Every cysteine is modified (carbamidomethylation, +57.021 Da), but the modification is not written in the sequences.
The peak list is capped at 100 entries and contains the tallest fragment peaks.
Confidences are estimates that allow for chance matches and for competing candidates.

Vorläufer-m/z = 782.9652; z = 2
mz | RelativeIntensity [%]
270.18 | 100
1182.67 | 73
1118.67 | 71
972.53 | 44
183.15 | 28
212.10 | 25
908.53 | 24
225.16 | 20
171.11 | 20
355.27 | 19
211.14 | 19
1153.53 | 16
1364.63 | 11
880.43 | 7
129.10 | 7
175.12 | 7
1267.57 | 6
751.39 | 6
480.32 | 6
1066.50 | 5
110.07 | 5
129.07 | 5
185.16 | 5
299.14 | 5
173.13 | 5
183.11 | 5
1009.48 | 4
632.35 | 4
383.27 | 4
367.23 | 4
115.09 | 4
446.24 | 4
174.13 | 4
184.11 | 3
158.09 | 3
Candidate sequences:
#1 LGVIPIPTNKPM[Oxidation]IR, probability 0.90
Modifications: oxidation on M12; Error: -0.8 ppm; Share of listed intensity explained: 73%; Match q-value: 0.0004; Residues the ladder does not order: L1-G2, P7-I13
Assignments: {"175.12": "y1 +R", "972.53": "y8", "1182.67": "y10 +PI", "171.11": "b2 +LG", "270.18": "b3 +V", "383.27": "b4 +I", "480.32": "b5 +P", "158.09": "y1-NH3", "908.53": "y8-CH4SO", "1118.67": "y10-CH4SO", "355.27": "a4", "183.15": "int IP-CO", "211.14": "int IP", "367.23": "int GVIP"}
Likely interfering peptide: VTPNSGEEFVAQMR (2+), giving y8 1009.48, y9 1066.50, y10 1153.53, y11 1267.57, y12 1364.63

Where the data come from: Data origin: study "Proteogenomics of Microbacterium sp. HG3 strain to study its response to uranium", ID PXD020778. Organism(s): Microbacterium sp. Conditions of this sample: strain: HG3. The digest was prepared with trypsin. Run on Q Exactive HF.